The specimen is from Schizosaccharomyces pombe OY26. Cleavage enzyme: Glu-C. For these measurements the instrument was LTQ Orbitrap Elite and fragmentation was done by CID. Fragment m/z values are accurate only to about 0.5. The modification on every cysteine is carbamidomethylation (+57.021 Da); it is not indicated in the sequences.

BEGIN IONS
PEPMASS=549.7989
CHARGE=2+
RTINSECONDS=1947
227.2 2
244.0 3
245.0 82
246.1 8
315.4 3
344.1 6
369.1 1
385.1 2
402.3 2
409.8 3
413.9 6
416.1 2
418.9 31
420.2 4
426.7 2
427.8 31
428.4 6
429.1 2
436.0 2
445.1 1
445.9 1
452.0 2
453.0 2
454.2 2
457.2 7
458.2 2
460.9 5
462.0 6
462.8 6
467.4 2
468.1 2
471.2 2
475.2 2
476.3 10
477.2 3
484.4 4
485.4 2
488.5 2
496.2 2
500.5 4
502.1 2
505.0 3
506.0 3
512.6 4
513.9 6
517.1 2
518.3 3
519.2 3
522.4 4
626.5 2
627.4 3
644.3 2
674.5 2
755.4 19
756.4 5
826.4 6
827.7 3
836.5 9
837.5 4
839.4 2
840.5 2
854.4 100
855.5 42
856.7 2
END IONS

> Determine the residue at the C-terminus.
Glutamate (E).

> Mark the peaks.
245.0: y2; 344.1: y3; 244.0: b2; 627.4: b6; 755.4: b7; 854.4: b8; 427.8: b8^2; 476.3: b9^2; 836.5: b8-18; 826.4: a8; 756.4: b7 isotope

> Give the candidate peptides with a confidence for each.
{"SRAPQSKVPE": 0.99}

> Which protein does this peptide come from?
RNA polymerase II degradation factor 1 (def1, O43024), residues 505 to 514.

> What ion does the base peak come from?
For m/z 854.4, the assignment is b8: the first 8 residues (SRAPQSKV), charge 1+.